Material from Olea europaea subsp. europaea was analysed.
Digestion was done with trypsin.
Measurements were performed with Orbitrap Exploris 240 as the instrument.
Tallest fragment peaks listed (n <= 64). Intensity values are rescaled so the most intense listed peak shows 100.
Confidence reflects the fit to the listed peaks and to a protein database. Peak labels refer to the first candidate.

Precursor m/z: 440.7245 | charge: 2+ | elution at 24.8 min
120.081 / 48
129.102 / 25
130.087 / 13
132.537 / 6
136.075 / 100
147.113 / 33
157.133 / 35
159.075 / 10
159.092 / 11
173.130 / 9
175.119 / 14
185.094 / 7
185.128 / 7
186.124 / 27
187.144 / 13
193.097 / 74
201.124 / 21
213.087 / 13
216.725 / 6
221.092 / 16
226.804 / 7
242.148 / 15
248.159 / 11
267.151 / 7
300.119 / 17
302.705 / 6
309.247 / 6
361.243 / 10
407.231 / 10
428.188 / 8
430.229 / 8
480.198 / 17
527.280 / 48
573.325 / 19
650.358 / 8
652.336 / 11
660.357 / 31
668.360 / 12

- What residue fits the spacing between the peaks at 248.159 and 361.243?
  For a gap of 113.084, the match is leucine or isoleucine (L/I), with residue mass 113.084.

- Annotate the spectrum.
  y1 (147.113) | y2 (248.159) | y3 (361.243) | y5 (573.325) | y6 (660.357) | b2 (221.092) | y1-18 (129.102) | y1-17 (130.087) | a2 (193.097) | PD internal (213.087) | SPD internal (300.119) | imm(Y) (136.075)

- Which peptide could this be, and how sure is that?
  GYSPDITK
Probability correct: 0.95

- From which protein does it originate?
  Alpha-amylase (OLEA9_A096404, A0A8S0RI73), residues 207 to 214 (shared; other genes: 1).

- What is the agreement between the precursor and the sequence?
  Against the calculated m/z of 440.7242, the error is +0.7 ppm.